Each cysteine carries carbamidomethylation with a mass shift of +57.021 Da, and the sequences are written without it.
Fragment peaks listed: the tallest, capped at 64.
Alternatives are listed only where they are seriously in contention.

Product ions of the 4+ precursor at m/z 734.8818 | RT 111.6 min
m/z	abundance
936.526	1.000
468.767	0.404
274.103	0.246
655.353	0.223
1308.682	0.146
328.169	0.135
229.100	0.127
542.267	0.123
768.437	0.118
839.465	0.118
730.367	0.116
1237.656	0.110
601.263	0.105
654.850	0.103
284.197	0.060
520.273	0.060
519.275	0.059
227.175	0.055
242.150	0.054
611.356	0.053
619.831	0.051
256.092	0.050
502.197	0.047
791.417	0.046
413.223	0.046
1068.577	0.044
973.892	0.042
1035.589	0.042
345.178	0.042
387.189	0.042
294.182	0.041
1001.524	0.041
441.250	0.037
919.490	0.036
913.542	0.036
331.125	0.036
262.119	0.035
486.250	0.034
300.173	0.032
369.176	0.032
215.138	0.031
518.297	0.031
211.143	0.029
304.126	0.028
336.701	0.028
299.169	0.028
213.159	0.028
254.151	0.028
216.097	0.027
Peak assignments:
413.223	y3 +HTR
542.267	y4 +E
655.353	y5 +L
768.437	y6 +L
839.465	y7 +A
936.526	y8 +P
468.767	y8(2+)
1035.589	y9 +V
518.297	y9(2+)
1237.656	y11 +SD
1308.682	y12 +A
654.850	y12(2+)
274.103	b3 +DAS
502.197	b5 +PM
601.263	b6 +V
919.490	y8-NH3
256.092	b3-H2O
730.367	precursor-H2O(4+)
213.159	internal VL
227.175	internal LL
229.100	internal PM
262.119	internal NF
284.197	internal LGL
299.169	internal LGQ
328.169	internal PMV
387.189	internal LASD
441.250	internal PMVL
611.356	internal PMVLGL
Candidate peptides:
  DASPMVLGLGQGQNFLASDVPALLEHTR (prob. 90%)
Modified residues: none; Elemental formula: C128H206N36O41S; Explained intensity: 82%; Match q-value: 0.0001; From protein: Glutamine--fructose-6-phosphate aminotransferase [isomerizing] (glmS, A0AAE6FX39); Position in protein: 174-201; Organism: Myxococcus xanthus; Observed mass: 2935.498 Da

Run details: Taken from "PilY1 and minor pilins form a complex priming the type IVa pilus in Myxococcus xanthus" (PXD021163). This one is from Myxococcus xanthus DK 1622. Peptides were generated by digestion with trypsin. Mass spectrometer: Q Exactive.